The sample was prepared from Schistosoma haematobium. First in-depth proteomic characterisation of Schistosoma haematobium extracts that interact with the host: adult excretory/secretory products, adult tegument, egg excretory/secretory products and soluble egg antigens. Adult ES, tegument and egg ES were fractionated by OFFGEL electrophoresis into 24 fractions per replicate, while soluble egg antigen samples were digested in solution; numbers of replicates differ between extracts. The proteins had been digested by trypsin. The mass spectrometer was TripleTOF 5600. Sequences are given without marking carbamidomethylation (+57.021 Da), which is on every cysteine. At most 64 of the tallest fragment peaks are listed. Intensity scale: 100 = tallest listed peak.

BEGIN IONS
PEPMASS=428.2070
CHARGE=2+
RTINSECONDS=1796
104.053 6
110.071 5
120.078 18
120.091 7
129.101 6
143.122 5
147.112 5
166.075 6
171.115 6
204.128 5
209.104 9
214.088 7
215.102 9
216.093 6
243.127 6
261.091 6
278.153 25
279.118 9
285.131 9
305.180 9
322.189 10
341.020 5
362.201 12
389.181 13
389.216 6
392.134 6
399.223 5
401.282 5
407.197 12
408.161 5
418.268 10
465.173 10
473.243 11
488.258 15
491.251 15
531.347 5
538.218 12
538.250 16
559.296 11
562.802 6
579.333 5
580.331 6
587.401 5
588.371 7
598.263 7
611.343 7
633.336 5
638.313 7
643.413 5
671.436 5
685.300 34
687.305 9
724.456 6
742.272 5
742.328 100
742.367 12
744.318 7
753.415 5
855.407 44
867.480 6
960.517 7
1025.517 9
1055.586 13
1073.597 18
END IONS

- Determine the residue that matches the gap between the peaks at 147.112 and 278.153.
  With a residue mass of 131.040, methionine (M) matches the gap of 131.041.

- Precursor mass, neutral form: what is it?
  854.399 Da, which is the difference m/z − 1.00728 multiplied by 2.

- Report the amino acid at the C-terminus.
  Lysine, symbol K.

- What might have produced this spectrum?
  LGFMEMK (95%)

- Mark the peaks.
  y6 (742.328), p (855.407), y5 (685.300), y2 (278.153), imm F (120.078), y3-H2O (389.181), y3 (407.197), y1-H2O (129.101), b2 (171.115), imm M (104.053), internal MEM (392.134), y1 (147.112), internal FME (408.161)

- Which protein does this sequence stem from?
  Glycerol-3-phosphate dehydrogenase [NAD(+)] (GPD1L_6, A0A6A5D5R1), residues 231 to 237 (shared; other genes: 1).

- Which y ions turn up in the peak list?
  y1, y2, y3, y5 and y6.

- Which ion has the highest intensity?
  m/z 742.328 is identified as y6, representing the last 6 residues (GFMEMK), charge 1+.